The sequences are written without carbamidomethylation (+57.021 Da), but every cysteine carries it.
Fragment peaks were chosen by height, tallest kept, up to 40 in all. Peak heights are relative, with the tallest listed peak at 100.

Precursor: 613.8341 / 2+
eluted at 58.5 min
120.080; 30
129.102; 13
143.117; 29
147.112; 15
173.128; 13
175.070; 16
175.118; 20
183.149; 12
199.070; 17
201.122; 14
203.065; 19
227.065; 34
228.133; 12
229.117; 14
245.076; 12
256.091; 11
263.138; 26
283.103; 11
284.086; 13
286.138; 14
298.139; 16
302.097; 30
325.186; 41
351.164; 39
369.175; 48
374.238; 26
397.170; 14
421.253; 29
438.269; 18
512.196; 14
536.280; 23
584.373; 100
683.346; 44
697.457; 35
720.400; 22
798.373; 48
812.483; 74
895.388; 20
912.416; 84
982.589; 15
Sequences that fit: {"EN[Deamidated]GIDLPINIK": 0.98}
Elemental formula: C54H91N13O19 | Calculated monoisotopic mass: 1225.6554 Da | Intensity explained: 43% | Bond coverage: 7 of 10 | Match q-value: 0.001 | Source protein: Cytosolic non-specific dipeptidase-like isoform X1 (LOC116307316, A0A6P8J1E9) | Order not shown by the fragments: E1-N2, P7-I8, N9-I10
Annotation:
- y1-H2O, 129.102
- y1, 147.112
- b2-H2O, 227.065
- b2, 245.076
- b3-H2O, 284.086
- int. N[Deamidated]GI, 286.138
- b3, 302.097
- int. PIN, 325.186
- y3, 374.238
- b4-H2O, 397.170
- int. LPIN, 438.269
- b5-H2O, 512.196
- y5, 584.373
- y6, 697.457
- y7, 812.483
- y9, 982.589

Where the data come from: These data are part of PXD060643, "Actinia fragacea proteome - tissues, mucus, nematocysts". The origin of the sample is Actinia fragacea. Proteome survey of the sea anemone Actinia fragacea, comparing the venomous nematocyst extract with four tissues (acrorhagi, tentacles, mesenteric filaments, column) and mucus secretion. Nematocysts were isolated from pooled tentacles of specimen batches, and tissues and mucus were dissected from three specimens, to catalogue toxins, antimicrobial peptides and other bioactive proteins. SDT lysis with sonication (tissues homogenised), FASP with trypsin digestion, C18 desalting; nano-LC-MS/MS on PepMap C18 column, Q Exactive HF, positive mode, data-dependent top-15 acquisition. Sample conditions: extract: SDT buffer protein extract, trypsin digest. enzyme=trypsin. Precursors were fragmented using HCD; instrument: Q Exactive HF.